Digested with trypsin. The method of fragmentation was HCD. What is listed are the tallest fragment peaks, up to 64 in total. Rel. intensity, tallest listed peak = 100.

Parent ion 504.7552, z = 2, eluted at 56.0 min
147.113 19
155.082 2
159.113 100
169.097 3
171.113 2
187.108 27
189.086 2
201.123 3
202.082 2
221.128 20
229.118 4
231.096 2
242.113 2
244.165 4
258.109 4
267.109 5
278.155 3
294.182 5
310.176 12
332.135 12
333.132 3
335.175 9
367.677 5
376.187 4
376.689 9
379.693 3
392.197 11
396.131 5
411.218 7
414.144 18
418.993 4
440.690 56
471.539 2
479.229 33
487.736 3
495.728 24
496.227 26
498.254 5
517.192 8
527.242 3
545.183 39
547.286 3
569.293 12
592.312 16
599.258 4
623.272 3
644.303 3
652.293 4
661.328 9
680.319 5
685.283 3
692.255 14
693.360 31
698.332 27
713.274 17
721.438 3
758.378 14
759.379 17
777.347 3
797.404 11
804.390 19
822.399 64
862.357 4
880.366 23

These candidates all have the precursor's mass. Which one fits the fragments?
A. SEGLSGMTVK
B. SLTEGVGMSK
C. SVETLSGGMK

C
Matched fragment ions of the b and y series: 1 for A, 2 for B and 9 for C.

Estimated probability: 99%
Identified fragments: 147.113 = y1 +K, 278.155 = y2 +M, 335.175 = y3 +G, 392.197 = y4 +G, 479.229 = y5 +S, 592.312 = y6 +L, 693.360 = y7 +T, 822.399 = y8 +E, 187.108 = b2 +SV, 804.390 = y8-H2O, 169.097 = b2-H2O, 159.113 = a2, 201.123 = internal LS, 202.082 = internal SGG, 229.118 = internal VE, 231.096 = internal ET